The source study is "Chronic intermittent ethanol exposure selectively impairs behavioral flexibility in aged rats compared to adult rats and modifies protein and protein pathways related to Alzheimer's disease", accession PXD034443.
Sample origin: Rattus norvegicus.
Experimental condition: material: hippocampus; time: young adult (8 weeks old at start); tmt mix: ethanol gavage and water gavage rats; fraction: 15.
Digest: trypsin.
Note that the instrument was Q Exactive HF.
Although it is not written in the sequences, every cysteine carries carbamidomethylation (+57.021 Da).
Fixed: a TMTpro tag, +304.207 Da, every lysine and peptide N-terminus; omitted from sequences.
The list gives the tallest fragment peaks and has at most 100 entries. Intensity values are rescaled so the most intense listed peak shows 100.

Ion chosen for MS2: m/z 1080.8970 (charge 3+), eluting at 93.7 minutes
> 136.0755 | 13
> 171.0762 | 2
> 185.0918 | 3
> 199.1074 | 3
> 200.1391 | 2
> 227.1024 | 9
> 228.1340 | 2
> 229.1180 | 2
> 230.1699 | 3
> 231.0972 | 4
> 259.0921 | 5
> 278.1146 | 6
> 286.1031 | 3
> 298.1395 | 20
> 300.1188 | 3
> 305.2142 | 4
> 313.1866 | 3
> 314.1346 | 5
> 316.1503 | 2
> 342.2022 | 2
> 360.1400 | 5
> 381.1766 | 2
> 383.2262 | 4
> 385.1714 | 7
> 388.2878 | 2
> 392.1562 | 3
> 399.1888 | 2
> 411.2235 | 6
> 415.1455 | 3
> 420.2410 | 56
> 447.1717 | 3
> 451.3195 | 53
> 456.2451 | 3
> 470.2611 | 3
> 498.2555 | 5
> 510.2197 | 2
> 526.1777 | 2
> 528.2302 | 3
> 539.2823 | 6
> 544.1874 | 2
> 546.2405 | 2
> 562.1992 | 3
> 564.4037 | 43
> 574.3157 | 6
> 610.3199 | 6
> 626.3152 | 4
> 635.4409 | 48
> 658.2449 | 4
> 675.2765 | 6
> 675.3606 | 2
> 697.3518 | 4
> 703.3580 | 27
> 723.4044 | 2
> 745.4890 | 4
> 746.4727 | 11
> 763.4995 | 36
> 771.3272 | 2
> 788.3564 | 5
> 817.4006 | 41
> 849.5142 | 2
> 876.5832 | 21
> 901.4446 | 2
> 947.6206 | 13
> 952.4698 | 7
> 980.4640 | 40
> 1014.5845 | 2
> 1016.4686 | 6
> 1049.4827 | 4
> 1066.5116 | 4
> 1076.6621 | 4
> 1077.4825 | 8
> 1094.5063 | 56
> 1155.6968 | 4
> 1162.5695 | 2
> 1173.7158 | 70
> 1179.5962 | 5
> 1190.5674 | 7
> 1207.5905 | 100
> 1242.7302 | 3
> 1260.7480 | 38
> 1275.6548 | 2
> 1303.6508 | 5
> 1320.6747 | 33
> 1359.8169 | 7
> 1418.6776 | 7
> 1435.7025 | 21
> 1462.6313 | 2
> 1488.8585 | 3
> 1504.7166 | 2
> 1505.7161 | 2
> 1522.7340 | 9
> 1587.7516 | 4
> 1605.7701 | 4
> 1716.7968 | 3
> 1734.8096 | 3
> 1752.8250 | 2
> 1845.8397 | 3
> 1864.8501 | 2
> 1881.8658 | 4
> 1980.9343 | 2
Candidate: DPGENYNLLDSTEEVSPEALQALK, probability 0.99
Explained intensity: 91%; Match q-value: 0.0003; From protein: Arylsulfatase A (Arsa, F7FF93); Residues the ladder does not order: P2-G3, T12-E13
Identified fragments:
ion	m/z
Y immonium	136.0755
internal-SP	185.0918
internal-PE-CO	199.1074
internal-NL-CO	200.1391
internal-PE	227.1024
internal-NL	228.1340
internal-LD	229.1180
internal-TE	231.0972
internal-EE	259.0921
internal-NY	278.1146
internal-PEA	298.1395
intact tag	305.2142
internal-ALQ	313.1866
internal-SPE	314.1346
internal-LDS	316.1503
internal-LLD	342.2022
internal-TEE	360.1400
internal-SPEA	385.1714
internal-NYN	392.1562
internal-PEAL	411.2235
b1	420.2410
internal-STEE	447.1717
y1	451.3195
internal-NLLD	456.2451
internal-PEALQ	539.2823
y2	564.4037
b3	574.3157
internal-PEALQA	610.3199
y3	635.4409
internal-PGENYN	675.2765
a4	675.3606
b4	703.3580
y4-H2O	745.4890
y4-NH3	746.4727
y4	763.4995
b5	817.4006
y5	876.5832
y6	947.6206
a6	952.4698
b6	980.4640
a7	1066.5116
y7	1076.6621
b7-NH3	1077.4825
b7	1094.5063
y8-H2O	1155.6968
y8	1173.7158
a8	1179.5962
b8-NH3	1190.5674
b8	1207.5905
y9-H2O	1242.7302
y9	1260.7480
b9-NH3	1303.6508
b9	1320.6747
y10	1359.8169
b10-NH3	1418.6776
b10	1435.7025
y11	1488.8585
b11-H2O	1504.7166
b11-NH3	1505.7161
b11	1522.7340
b12-H2O	1605.7701
b13-H2O	1734.8096
b13	1752.8250
b14-NH3	1864.8501
b14	1881.8658
b15	1980.9343